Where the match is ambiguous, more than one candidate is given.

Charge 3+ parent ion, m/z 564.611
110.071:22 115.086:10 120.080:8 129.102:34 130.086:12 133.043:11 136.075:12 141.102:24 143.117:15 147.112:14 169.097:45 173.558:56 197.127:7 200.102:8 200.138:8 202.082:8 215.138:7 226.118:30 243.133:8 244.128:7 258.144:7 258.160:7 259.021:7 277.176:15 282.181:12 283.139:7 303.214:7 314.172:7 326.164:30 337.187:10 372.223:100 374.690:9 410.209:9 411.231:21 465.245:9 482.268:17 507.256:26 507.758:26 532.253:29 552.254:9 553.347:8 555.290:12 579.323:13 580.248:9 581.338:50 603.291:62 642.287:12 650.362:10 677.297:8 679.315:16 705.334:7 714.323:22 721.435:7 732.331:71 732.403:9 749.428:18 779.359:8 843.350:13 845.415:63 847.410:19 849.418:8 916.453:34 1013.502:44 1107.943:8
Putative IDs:
1) VAKS[+79.9663]NVPALEAC[+57.0215]PQK (prob. 99%)
Formula: C69H119N20O25PS; Monoisotopic mass: 1690.8114 Da; Explained intensity: 70%; Backbone bonds with an ion: 9 of 14; Observed mass: 1690.811 Da
Annotation:
129.102: y1-H2O
130.086: y1-NH3
133.043: C(cam) immonium
141.102: b3-H2O++
143.117: a2
147.112: y1
169.097: internal-PA
197.127: internal-VP
200.138: internal-AK
215.138: internal-LE-CO
226.118: internal-PQ
243.133: internal-LE
258.144: y2-NH3
282.181: b3-NH3
314.172: internal-ALE
372.223: y3
482.268: b5-H3PO4
507.256: y9++
507.758: y9++ M+1
532.253: y4
552.254: a5
580.248: b5
581.338: b6-H3PO4
603.291: y5
642.287: internal-PALEAC[+57.0215]
679.315: b6
714.323: y6-H2O
732.331: y6
749.428: b8-H3PO4
845.415: y7
847.410: b8
916.453: y8
1013.502: y9

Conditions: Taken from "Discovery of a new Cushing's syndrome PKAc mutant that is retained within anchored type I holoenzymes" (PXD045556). The study's record names Escherichia coli and Homo sapiens. This study characterises a Cushing's syndrome driver mutation in the PKA catalytic subunit (PKAc W196G). These runs measure autophosphorylation of wild-type and W196G PKAc proteins purified from E. coli, comparing tryptic digests of the two forms by quantitative mass spectrometry. Recorded for this sample: material: purified recombinant PKA catalytic subunit; genotype: PKAc W196G; method: nano-LC C18, Orbitrap Fusion, HCD DDA.